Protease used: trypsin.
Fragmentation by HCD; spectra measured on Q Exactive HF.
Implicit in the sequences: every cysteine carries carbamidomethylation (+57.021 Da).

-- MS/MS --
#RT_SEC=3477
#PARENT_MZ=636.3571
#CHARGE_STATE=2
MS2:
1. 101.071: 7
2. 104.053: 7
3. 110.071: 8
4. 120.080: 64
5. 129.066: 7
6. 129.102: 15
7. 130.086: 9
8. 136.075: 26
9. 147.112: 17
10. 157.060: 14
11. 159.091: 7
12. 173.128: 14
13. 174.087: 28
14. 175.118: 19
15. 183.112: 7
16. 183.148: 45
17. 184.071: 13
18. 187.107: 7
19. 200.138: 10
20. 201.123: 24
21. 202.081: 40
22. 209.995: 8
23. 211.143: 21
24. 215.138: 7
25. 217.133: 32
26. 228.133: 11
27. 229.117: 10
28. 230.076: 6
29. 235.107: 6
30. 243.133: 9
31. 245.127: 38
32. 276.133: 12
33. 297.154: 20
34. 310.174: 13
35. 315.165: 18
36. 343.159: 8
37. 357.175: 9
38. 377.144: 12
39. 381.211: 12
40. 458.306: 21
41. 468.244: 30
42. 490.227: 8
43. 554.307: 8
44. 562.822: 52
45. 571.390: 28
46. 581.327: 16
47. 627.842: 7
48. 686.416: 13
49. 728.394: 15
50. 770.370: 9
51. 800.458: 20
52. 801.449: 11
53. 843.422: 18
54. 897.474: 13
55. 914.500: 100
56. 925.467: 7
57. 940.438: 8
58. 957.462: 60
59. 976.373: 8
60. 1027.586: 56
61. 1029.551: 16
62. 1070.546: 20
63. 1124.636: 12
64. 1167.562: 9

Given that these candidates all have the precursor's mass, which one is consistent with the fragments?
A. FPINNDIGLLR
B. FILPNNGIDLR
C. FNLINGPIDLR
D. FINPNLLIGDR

A fits best. Matched fragment ions of the b and y series: 10 for A, 3 for B, 3 for C and 5 for D.

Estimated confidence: 0.99
Assignments: F immonium = 120.080, y1 = 175.118, internal PI-CO = 183.148, internal IN-CO = 200.138, internal DI-CO = 201.123, internal ND-CO = 202.081, internal PI = 211.143, a2 = 217.133, internal IN = 228.133, internal DI = 229.117, internal ND = 230.076, b2 = 245.127, internal NDI = 343.159, y4 = 458.306, y10-NH3^2 = 554.307, y10^2 = 562.822, y5 = 571.390, precursor-NH3^2 = 627.842, y6 = 686.416, y7 = 800.458, y8-NH3 = 897.474, y8 = 914.500, y9 = 1027.586, y10 = 1124.636